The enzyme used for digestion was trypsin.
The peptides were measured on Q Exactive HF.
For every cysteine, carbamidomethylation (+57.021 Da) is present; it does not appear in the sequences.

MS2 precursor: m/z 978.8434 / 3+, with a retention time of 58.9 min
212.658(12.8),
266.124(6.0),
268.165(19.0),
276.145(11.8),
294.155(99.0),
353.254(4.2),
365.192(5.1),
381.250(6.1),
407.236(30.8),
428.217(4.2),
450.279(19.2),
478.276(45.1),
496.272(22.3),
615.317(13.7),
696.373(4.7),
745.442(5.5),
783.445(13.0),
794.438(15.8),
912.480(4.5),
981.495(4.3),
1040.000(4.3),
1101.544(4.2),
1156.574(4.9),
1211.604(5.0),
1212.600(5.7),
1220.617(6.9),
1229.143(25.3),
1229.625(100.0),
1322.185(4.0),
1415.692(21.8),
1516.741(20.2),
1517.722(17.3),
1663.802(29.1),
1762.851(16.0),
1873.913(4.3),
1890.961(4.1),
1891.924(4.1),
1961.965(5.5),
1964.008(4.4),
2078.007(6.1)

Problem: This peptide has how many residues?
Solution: 27 residues.

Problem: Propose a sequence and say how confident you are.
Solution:
  GHVLAPGLIDAQVFTGEPGYEHRETLK [99%]

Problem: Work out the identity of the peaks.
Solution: 268.17 -> PGL internal; 276.15 -> b3-H2O; 294.16 -> b3; 381.25 -> VLAP internal; 407.24 -> b4; 450.28 -> a5; 478.28 -> b5; 496.27 -> PGLID internal; 615.32 -> y10^2; 745.44 -> b8; 783.45 -> y6; 912.48 -> y7; 981.50 -> y17^2; 1211.60 -> y10-H2O; 1212.60 -> y10-NH3; 1220.62 -> y22-NH3^2; 1229.14 -> y22^2; 1229.63 -> y10; 1415.69 -> y12; 1516.74 -> y13; 1663.80 -> y14; 1762.85 -> y15; 1873.91 -> y16-NH3; 1890.96 -> y16; 1961.97 -> y17